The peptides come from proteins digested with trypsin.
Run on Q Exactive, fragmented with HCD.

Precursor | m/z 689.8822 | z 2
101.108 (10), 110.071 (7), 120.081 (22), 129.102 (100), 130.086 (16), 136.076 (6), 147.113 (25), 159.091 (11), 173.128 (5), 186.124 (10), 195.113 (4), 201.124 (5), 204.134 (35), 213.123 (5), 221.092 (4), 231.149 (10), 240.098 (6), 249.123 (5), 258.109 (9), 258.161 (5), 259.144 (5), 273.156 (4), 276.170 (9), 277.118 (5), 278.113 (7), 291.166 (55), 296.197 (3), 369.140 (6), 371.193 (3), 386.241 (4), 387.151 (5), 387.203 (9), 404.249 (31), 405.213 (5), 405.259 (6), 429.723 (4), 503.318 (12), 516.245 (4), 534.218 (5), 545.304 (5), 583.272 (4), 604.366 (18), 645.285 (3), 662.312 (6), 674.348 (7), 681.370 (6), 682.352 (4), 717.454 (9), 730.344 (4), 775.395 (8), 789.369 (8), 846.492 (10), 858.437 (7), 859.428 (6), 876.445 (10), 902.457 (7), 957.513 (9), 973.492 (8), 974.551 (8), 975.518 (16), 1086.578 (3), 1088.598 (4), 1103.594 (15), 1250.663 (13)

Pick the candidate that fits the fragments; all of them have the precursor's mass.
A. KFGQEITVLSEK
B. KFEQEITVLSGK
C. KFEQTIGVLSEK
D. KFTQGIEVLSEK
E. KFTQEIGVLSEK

Answer: B

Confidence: 0.99
Fragment matches: 129.102 y1-H2O, 291.166 y3, 204.134 y2, 404.249 y4, 147.113 y1, 120.081 F immonium, 604.366 y6, 130.086 y1-NH3, 975.518 b8, 1103.594 y10, 1250.663 y11, 503.318 y5, 876.445 b7, 101.108 a1, 846.492 y8, 186.124 y2-H2O, 717.454 y7, 276.170 b2, 258.109 internal EQ, 387.203 b3-H2O, 974.551 y9, 775.395 b6, 858.437 b7-H2O, 369.140 internal EQE-H2O, 662.312 b5, 681.370 precursor-NH3²⁺, 240.098 internal EQ-H2O, 173.128 internal TV-CO, 258.161 b2-H2O, 259.144 b2-NH3, 277.118 internal FE, 405.213 b3, 534.218 internal FEQE, 387.151 internal EQE, 249.123 internal FE-CO, 201.124 internal TV, 1088.598 b9, 429.723 b7-H2O²⁺, 516.245 b4-NH3, 273.156 y3-H2O, 386.241 y4-H2O, 645.285 b5-NH3, 371.193 internal QEI